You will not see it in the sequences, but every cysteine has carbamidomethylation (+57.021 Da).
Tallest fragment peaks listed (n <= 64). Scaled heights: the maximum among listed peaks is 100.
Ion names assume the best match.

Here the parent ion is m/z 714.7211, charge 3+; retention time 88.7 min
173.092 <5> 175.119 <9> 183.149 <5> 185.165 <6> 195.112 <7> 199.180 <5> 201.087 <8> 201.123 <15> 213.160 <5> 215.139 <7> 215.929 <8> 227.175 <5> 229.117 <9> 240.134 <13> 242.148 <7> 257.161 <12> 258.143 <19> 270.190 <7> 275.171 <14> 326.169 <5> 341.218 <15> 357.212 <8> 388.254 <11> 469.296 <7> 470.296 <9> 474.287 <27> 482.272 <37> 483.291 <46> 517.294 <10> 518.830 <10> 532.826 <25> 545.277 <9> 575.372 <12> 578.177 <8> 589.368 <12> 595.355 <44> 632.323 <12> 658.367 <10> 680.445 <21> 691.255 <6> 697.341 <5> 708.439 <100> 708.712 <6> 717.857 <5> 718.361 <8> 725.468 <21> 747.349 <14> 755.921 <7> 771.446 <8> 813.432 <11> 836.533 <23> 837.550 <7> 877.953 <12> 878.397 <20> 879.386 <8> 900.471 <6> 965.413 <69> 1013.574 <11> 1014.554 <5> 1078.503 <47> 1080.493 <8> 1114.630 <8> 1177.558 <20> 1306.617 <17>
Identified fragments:
b3-H2O²⁺: 175.119
internal VL-CO: 185.165
internal LI-CO: 199.180
internal LS: 201.123
internal VL: 213.160
internal LI: 227.175
internal DL: 229.117
internal IQ: 242.148
y2-H2O: 257.161
y2-NH3: 258.143
b2: 270.190
y2: 275.171
internal LPD: 326.169
internal KEV: 357.212
y3: 388.254
internal DLIK: 470.296
b8-H2O²⁺: 474.287
b4: 482.272
b8²⁺: 483.291
y4: 517.294
b9²⁺: 532.826
b10²⁺: 589.368
b5: 595.355
y5: 632.323
a6: 680.445
b6: 708.439
prec-H2O³⁺: 708.712
y12²⁺: 717.857
y12²⁺ isotope: 718.361
y6: 747.349
b13²⁺: 755.921
b14²⁺: 813.432
b7: 836.533
b15²⁺: 877.953
y7: 878.397
y8: 965.413
y9: 1078.503
y11: 1306.617
First choice: RLPDLIKEVLSMDDEIQK (0.99)
Elemental formula: C93H160N24O31S; Precursor mass error: +0.6 ppm; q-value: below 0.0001; Protein match: Glutamine--fructose-6-phosphate aminotransferase [isomerizing] 1 (Gfpt1, P47856)

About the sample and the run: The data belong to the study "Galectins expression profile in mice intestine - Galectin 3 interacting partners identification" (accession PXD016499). Sample species: Mus musculus. Conditions of this sample: strain: C57BL/6; material: jejunum enterocytes. The digestion used trypsin. Fragmentation | HCD.